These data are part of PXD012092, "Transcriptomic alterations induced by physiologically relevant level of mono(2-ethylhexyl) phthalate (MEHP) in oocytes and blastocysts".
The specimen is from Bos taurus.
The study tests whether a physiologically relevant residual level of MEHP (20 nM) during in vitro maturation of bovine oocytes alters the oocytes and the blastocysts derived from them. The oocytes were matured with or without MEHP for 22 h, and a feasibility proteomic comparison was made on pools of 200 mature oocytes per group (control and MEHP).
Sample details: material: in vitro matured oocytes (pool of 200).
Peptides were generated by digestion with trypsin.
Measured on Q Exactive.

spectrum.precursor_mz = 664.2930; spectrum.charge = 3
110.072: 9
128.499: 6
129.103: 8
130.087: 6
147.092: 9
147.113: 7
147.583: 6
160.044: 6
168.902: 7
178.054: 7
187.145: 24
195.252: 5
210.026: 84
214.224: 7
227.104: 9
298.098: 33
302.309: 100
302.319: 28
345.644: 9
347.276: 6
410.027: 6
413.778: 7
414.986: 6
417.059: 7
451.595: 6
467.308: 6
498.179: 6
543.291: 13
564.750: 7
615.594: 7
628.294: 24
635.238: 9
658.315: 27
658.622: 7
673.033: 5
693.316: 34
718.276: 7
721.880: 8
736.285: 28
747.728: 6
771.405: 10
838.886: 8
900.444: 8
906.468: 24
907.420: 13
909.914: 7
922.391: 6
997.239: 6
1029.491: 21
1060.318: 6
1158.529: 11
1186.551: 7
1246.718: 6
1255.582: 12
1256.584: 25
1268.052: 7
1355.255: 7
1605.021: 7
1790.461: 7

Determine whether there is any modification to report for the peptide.
Yes. Mods: carbamidomethylation on C1.

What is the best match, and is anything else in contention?
C[Carbamidomethyl]HAEHTPEEEIDHTGTK - 99%

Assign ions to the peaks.
y1	147.113
y5	543.291
y6	658.315
y7	771.405
y8	900.444
y9	1029.491
y10	1158.529
y11	1255.582
y11++	628.294
b2	298.098
b4	498.179
b5	635.238
b6	736.285
y1-H2O	129.103
y1-NH3	130.087
y15-NH3++	838.886
b6-H2O	718.276
parent-NH3+++	658.622
imm. H	110.072

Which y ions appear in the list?
y1, y5, y6, y7, y8, y9, y10 and y11.

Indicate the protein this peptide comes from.
Heat shock 70 kDa protein 4L (HSPA4L, A0A3Q1M7L5), residues 724 to 740.

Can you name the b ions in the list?
b2, b4, b5 and b6.

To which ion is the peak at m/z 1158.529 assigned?
The peak at m/z 1158.529 is the ion y10, which here means the last 10 residues (EEEIDHTGTK), charge 1+.